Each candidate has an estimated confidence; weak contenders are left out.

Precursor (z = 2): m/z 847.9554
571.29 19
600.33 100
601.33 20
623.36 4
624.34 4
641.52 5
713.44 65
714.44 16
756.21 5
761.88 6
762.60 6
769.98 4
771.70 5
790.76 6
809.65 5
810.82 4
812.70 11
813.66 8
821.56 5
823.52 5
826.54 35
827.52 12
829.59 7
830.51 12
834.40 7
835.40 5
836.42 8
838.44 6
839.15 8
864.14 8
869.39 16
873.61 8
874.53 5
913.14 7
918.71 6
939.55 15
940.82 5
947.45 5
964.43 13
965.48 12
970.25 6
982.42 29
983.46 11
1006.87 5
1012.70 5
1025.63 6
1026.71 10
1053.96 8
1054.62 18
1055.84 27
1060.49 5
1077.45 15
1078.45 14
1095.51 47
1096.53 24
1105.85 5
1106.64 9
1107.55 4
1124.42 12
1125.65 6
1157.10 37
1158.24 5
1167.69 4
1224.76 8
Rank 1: DGPNSGLDIILPNTLR (prob. 0.99)
Formula: C73H123N21O25 | Calculated monoisotopic mass: 1693.8999 Da | Bonds covered: 8 of 15 | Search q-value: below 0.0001 | Neutral mass: 1693.896 Da
Fragment annotation: {"y5": 600.33, "y6": 713.44, "y7": 826.54, "y8": 939.55, "y9": 1054.62, "y10": 1167.69, "y11": 1224.76, "y14++": 761.88, "b8": 756.21, "b9": 869.39, "b10": 982.42, "b11": 1095.51, "b7-H2O": 623.36, "b10-H2O": 964.43, "b11-H2O": 1077.45, "prec-H2O++": 839.15, "y5 iso1": 601.33, "y6 iso1": 714.44, "y7 iso1": 827.52, "b10 iso1": 983.46, "b11 iso1": 1096.53}

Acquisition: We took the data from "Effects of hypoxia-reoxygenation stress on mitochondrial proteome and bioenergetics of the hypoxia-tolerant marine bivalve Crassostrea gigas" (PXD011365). Taxonomy: Magallana gigas. Proteins were digested with trypsin. Fragment masses are of low resolution, good to about 0.5 m/z.